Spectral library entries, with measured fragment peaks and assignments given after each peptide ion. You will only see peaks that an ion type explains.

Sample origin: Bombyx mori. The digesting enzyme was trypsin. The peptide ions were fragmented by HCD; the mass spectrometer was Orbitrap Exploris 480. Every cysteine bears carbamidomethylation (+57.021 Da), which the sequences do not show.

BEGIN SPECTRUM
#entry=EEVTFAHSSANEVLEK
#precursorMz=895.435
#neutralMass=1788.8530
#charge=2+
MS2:
186.0898=32 [internal-AN] 231.0971=24 [a(2)] 241.0830=22 [b(2)-H2O] 258.1422=55 [y(2)-H2O] 259.0934=99 [b(2)]
276.1561=67 [y(2)] 340.1506=22 [b(3)-H2O] 358.1621=34 [b(3)] 389.2411=70 [y(3)] 441.1999=45 [b(4)-H2O]
459.2105=24 [b(4)] 488.3105=26 [y(4)] 557.2822=29 [y(10) 2+] 588.2632=26 [b(5)-H2O] 651.7856=29 [b(12) 2+]
716.8611=32 [y(13) 2+] 766.3925=24 [y(14) 2+] 796.3625=23 [b(7)-H2O] 814.3727=25 [b(7)] 886.4337=39 [prec-H2O 2+]
886.9324=49 [prec-NH3 2+] 889.4661=36 [y(8)] 901.3989=18 [b(8)] 976.4957=85 [y(9)] 1113.5557=100 [y(10)]
1184.5925=66 [y(11)] 1284.5601=20 [b(12)-H2O] 1302.5667=58 [b(12)] 1331.6665=27 [y(12)] 1401.6421=37 [b(13)]
1432.7064=23 [y(13)] 1514.7115=21 [b(14)]
END SPECTRUM
Certainty: 99%

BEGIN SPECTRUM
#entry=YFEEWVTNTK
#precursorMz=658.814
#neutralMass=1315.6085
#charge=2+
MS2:
147.1131=45 [y(1)] 159.0926=32 [immonium W] 248.1607=14 [y(2)] 283.1449=100 [a(2)] 311.1398=28 [b(2)]
362.2050=18 [y(3)] 463.2524=48 [y(4)] 562.3211=21 [y(5)] 748.4028=27 [y(6)] 877.4393=17 [y(7)]
1006.4868=37 [y(8)]
END SPECTRUM
Certainty: 99%